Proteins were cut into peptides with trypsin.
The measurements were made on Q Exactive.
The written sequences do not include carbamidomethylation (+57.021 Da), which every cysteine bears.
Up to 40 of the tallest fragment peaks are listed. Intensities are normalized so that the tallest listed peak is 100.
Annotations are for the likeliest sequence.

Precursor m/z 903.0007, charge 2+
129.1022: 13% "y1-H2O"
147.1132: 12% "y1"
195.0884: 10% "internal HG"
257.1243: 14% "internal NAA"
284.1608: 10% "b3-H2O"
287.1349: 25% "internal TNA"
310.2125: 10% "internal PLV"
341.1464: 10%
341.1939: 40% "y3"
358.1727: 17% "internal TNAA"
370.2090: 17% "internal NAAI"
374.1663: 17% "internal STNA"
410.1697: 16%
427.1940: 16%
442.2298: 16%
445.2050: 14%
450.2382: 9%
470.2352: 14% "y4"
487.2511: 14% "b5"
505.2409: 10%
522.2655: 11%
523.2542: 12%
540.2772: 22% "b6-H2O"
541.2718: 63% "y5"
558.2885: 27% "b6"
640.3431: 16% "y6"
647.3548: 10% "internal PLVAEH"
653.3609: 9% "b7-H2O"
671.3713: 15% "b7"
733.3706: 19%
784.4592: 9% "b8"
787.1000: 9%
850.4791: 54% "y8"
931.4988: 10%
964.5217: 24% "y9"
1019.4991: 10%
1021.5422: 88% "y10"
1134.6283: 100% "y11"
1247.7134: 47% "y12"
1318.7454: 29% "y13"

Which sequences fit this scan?
LSTNAAILGNPLVAEHGK (99%)

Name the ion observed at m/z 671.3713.
Identity of m/z 671.3713: b7 - the first 7 residues (LSTNAAI), charge 1+.

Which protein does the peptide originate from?
Hemoglobin-beta (G5CUP5), residues 49 to 66; it is shared, with other genes numbering 1.

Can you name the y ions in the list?
y1, y3, y4, y5, y6, y8, y9, y10, y11, y12 and y13.

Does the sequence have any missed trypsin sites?
No, none.